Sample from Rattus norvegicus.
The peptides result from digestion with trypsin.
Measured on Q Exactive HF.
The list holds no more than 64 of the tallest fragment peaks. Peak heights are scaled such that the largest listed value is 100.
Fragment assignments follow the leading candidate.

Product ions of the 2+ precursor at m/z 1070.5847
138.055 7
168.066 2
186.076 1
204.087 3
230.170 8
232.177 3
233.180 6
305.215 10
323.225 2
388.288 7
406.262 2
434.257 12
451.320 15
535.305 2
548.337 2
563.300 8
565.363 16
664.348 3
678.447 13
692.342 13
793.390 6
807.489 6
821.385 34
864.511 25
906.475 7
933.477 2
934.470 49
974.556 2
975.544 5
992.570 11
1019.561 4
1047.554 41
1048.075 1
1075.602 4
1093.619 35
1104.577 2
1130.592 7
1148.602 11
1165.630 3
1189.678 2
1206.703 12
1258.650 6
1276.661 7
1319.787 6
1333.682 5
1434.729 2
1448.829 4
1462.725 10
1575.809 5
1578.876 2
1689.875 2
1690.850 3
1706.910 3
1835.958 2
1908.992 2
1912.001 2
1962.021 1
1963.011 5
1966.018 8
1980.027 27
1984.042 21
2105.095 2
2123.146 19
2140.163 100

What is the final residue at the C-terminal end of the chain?
Lysine (K)

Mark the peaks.
451.320 is y(1) +K(tmtpro); 565.363 is y(2) +N; 678.447 is y(3) +L; 807.489 is y(4) +E; 864.511 is y(5) +G; 992.570 is y(6) +Q; 1093.619 is y(7) +T; 1206.703 is y(8) +I; 1319.787 is y(9) +L; 1448.829 is y(10) +E; 1706.910 is y(12) +EE; 434.257 is b(1) +(tmtpro)-E; 563.300 is b(2) +E; 692.342 is b(3) +E; 821.385 is b(4) +E; 934.470 is b(5) +L; 1047.554 is b(6) +I; 1148.602 is b(7) +T; 1276.661 is b(8) +Q; 1333.682 is b(9) +G; 1462.725 is b(10) +E; 1575.809 is b(11) +L; 548.337 is y(2)-NH3; 974.556 is y(6)-H2O; 975.544 is y(6)-NH3; 1075.602 is y(7)-H2O; 1189.678 is y(8)-NH3; 1130.592 is b(7)-H2O; 1258.650 is b(8)-H2O; 406.262 is a(1); 535.305 is a(2); 664.348 is a(3); 793.390 is a(4); 906.475 is a(5); 1019.561 is a(6); 1434.729 is a(10); 2140.163 is p; 305.215 is cleaved tag

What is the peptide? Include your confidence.
(tmtpro)-EEEELITQGELNK(tmtpro), 0.99

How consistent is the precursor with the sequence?
The calculated m/z equals 1070.5851; accordingly, the error equals -0.4 ppm.

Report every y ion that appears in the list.
y1, y2, y3, y4, y5, y6, y7, y8, y9, y10 and y12.